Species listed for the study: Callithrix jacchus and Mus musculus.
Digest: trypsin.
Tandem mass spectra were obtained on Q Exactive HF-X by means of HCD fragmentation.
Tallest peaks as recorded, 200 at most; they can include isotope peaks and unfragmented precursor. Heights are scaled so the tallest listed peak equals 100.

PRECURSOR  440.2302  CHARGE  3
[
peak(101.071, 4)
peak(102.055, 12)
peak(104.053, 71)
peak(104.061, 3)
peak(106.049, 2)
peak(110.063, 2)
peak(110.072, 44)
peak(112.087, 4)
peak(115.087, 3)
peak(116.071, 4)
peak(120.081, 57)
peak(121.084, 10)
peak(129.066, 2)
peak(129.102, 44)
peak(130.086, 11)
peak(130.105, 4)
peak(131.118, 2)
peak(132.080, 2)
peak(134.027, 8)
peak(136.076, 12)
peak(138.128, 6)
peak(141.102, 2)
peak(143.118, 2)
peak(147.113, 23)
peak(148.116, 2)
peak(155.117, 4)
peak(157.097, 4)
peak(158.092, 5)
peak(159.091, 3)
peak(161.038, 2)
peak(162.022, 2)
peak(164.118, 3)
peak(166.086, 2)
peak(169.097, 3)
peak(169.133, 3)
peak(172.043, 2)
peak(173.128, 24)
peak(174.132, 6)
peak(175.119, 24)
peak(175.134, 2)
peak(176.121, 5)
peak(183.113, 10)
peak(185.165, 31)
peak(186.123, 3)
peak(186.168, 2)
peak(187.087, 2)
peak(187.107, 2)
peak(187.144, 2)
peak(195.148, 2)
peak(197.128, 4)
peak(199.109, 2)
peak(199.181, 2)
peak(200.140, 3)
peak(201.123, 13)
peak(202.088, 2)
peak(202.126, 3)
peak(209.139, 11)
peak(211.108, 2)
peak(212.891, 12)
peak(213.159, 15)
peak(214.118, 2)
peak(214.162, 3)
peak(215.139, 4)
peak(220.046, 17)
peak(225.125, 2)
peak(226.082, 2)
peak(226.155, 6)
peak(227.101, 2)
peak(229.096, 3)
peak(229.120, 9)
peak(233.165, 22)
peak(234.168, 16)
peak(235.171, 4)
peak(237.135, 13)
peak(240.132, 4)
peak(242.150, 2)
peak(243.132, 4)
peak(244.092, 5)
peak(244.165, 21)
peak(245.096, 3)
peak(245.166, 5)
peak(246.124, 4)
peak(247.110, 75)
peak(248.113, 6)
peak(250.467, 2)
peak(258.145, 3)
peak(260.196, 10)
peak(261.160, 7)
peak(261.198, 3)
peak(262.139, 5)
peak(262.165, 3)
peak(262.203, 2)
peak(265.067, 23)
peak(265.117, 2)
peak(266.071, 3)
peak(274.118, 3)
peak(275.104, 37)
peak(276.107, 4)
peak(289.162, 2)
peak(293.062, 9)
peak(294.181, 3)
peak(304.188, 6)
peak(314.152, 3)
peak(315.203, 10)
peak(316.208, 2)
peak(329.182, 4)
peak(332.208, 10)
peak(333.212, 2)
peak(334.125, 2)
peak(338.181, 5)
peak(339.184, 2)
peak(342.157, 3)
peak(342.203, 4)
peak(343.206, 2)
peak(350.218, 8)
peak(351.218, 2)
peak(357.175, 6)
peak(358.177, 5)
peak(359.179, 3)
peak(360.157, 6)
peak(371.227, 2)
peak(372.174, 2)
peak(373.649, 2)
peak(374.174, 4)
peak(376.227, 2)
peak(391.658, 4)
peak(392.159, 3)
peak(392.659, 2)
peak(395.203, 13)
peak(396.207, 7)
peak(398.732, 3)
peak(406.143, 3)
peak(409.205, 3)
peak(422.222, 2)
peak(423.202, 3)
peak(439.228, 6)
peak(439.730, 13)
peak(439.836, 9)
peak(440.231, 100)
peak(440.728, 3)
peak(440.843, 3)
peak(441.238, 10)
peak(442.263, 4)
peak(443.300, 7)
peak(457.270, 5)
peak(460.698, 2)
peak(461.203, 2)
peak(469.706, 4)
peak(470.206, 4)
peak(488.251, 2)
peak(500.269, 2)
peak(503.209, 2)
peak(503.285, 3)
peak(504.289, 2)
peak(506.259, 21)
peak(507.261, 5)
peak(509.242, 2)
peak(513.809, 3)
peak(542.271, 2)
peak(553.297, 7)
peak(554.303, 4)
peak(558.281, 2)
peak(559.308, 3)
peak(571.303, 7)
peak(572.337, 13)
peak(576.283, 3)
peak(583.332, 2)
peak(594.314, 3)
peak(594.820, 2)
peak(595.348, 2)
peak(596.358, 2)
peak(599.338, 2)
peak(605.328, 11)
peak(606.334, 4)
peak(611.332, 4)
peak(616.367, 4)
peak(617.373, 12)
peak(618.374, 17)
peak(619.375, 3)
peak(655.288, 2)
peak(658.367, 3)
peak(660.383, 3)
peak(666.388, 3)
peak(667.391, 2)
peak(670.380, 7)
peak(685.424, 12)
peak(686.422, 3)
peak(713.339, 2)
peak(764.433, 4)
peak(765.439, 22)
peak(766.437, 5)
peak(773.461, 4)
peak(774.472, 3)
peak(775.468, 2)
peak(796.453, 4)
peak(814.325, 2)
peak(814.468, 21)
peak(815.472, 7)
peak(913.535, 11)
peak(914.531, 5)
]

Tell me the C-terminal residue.
K, lysine.

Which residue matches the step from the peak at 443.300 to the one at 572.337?
Difference 129.037, in line with glutamate (E) (residue mass 129.043).

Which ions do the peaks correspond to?
147.113	y1+
244.165	y2+
315.203	y3+
443.300	y4+
572.337	y5+
685.424	y6+
814.468	y7+
913.535	y8+
457.270	y8++
513.809	y9++
594.314	y10++
293.062	b2+
406.143	b3+
129.102	y1-H2O+
130.086	y1-NH3+
226.155	y2-H2O+
796.453	y7-H2O+
398.732	y7-H2O++
265.067	a2+
440.231	parent+++
329.182	EKA internal
342.203	LVE internal
371.227	IEK internal
372.174	EIE internal
374.174	C[+58.0055]LV internal
442.263	IEKA internal
500.269	EIEK internal
102.055	immonium E
104.053	immonium M
130.105	y1-H2O+ iso1
148.116	y1+ iso1
245.166	y2+ iso1
266.071	a2+ iso1
316.208	y3+ iso1
343.206	LVE internal iso1
594.820	y10++ iso1
686.422	y6+ iso1
815.472	y7+ iso1
914.531	y8+ iso1

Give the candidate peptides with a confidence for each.
  MC[+58.0055]LVEIEKAPK [secure]

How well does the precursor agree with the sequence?
Using the theoretical m/z of 440.2297, one obtains an error of +1.2 ppm.

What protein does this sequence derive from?
NADH-ubiquinone oxidoreductase 75 kDa subunit, mitochondrial (Ndufs1, Q91VD9, Mus musculus), residues 77 to 87; number of other genes with the same peptide: 1.

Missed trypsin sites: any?
The number of missed sites is 1: after K8.